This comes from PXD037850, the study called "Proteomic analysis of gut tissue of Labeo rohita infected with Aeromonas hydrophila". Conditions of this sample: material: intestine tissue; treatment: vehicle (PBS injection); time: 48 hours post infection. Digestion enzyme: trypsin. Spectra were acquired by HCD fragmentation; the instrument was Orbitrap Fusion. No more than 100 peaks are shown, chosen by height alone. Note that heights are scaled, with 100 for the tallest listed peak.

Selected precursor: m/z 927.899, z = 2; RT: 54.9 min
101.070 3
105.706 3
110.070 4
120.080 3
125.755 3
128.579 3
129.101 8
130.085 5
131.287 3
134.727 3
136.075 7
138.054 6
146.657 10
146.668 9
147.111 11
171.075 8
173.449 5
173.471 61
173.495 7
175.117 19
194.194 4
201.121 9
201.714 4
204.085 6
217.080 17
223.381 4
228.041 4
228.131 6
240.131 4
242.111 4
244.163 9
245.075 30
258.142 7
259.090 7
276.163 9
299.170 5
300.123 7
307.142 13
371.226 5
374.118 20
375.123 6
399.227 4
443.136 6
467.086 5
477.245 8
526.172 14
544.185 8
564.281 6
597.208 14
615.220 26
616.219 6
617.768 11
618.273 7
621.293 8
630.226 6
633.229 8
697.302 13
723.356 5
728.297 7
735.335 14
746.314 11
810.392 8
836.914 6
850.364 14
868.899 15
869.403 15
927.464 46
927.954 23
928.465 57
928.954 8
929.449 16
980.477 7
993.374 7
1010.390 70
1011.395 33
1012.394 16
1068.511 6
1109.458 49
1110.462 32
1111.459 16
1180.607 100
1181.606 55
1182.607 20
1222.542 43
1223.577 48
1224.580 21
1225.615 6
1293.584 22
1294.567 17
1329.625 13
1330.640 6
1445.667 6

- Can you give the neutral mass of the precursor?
  From (m/z − 1.00728) × 2 we get 1853.783 Da.

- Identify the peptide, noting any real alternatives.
  DEESTALVC(+57.02)DNGSGLC(+57.02)K, 99%

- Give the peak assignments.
  129.10 = y1-18; 130.09 = y1-17; 147.11 = y1; 217.08 = a2; 240.13 = int. SGL-18; 245.08 = b2; 258.14 = int. SGL; 259.09 = int. EE; 307.14 = y2; 374.12 = b3; 375.12 = b3 13C; 443.14 = b4-18; 477.25 = y4; 544.19 = b5-18; 564.28 = y5; 615.22 = b6-18; 616.22 = b6-18 13C; 621.29 = y6; 633.23 = b6; 728.30 = b7-18; 735.34 = y7; 746.31 = b7; 850.36 = y8; 993.37 = y9-17; 1010.39 = y9; 1011.40 = y9 13C; 1012.39 = y9 13C2; 1109.46 = y10; 1110.46 = y10 13C; 1111.46 = y10 13C2; 1222.54 = y11; 1293.58 = y12

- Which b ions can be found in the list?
  b2, b3, b6 and b7.